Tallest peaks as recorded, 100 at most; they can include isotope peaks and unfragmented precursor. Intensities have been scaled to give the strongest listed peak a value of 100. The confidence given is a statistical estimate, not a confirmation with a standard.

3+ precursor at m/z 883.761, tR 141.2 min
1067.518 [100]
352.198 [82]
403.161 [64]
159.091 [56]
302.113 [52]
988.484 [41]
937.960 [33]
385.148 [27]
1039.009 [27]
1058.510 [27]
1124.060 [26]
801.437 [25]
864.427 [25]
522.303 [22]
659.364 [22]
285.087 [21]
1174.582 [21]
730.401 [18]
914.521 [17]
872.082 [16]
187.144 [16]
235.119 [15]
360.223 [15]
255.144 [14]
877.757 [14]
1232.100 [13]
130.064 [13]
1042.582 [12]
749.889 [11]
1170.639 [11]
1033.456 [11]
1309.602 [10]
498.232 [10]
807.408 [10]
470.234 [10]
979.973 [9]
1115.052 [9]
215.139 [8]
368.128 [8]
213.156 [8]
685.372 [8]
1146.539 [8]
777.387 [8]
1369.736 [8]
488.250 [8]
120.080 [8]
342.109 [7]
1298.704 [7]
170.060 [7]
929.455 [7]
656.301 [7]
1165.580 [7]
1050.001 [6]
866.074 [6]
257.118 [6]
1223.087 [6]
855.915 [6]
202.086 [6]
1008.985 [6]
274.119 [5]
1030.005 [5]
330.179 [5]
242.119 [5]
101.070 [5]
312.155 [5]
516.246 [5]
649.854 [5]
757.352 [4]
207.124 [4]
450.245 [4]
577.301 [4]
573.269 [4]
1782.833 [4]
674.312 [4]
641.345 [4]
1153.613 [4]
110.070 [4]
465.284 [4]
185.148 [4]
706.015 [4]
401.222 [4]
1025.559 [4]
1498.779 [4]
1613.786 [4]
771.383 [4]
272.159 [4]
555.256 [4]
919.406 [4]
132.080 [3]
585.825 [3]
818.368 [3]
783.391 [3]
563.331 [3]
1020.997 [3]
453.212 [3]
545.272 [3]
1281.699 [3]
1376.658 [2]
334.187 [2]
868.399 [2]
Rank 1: WDTLGTTFNDEAQQQLAAHGLPHV (prob. 0.99)
Modified residues: none | Formula: C117H173N33O38 | Monoisotopic mass: 2648.2619 Da | Explained intensity: 80% | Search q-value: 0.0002 | Neutral mass: 2648.261 Da | Peptide ends: one end was not made by the enzyme | Order not fixed by the main ion series: H23-V24
Peaks accounted for: y2 +HV 255.144; y3 +P 352.198; y4 +L 465.284; y5 +G 522.303; y6 +H 659.364; y7 +A 730.401; y8 +A 801.437; y8^2+ 401.222; y9 +L 914.521; y10 +Q 1042.582; y11 +Q 1170.639; y11^2+ 585.825; y12 +Q 1298.704; y12^2+ 649.854; y13 +A 1369.736; y13^2+ 685.372; y14 +E 1498.779; y14^2+ 749.889; y15^2+ +D 807.408; y16^2+ +N 864.427; y17^2+ +F 937.960; y18^2+ +T 988.484; y19^2+ +T 1039.009; y20^2+ +G 1067.518; y21^2+ +L 1124.060; y22^2+ +T 1174.582; y22^3+ 783.391; y23^2+ +D 1232.100; b2 +WD 302.113; b3 +T 403.161; b4 +L 516.246; b5 +G 573.269; b6 +T 674.312; y3-H2O 334.187; y10-NH3 1025.559; y11-NH3 1153.613; y12-NH3^2+ 641.345; y16-NH3^2+ 855.915; y17-NH3^2+ 929.455; y18-NH3^2+ 979.973; y19-H2O^2+ 1030.005; y20-H2O^2+ 1058.510; y21-H2O^2+ 1115.052; y22-H2O^2+ 1165.580; y23-H2O^2+ 1223.087; b3-H2O 385.148; b4-H2O 498.232; b5-H2O 555.256; b6-H2O 656.301; b7-H2O 757.352; a2 274.119; a4 488.250; a5 545.272; precursor-H2O^3+ 877.757; internal-TL-CO 187.144; internal-PH-CO 207.124; internal-TL 215.139; internal-PH 235.119; internal-TLG 272.159; imm. Q 101.070; imm. H 110.070; imm. F 120.080; imm. W 159.091

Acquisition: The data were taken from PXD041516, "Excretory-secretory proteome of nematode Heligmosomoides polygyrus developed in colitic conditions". Derived from Heligmosomoides polygyrus bakeri. Experimental condition: material: excretory-secretory products; time: L4 stage (6 days post infection). Digestion protease: trypsin. The instrument in this experiment was LTQ Orbitrap Elite.